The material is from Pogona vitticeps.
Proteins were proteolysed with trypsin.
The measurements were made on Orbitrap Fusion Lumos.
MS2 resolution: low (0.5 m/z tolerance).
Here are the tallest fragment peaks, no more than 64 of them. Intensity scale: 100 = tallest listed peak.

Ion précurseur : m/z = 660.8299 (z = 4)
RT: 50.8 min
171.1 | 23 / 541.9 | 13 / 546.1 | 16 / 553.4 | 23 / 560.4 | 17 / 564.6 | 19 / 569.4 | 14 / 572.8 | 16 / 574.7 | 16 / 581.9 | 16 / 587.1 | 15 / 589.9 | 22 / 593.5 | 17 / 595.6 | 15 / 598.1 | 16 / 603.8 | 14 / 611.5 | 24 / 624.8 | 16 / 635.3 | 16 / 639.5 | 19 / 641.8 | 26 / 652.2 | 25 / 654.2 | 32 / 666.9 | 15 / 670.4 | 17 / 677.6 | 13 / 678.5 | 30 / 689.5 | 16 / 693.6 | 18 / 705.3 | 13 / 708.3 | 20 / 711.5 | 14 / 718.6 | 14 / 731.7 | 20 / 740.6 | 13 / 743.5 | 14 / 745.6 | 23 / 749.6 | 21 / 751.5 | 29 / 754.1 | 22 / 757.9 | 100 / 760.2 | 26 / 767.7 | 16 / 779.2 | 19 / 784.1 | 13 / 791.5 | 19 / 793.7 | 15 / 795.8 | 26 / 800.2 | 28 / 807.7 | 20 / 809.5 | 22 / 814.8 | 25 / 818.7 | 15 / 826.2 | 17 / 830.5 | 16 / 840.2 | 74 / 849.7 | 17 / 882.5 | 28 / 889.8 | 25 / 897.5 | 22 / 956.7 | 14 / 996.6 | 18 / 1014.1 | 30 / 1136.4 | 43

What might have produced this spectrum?
1. VVGNPFDFKTEQGPQVDESQYKK, 0.98

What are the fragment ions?
897.5 [y7], 996.6 [y8], 611.5 [y10^2], 956.7 [y16^2], 1014.1 [y17^2], 1136.4 [y19^2], 757.9 [y19^3], 553.4 [b10^2], 171.1 [a2]

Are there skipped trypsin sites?
2 missed: after K9 and K22.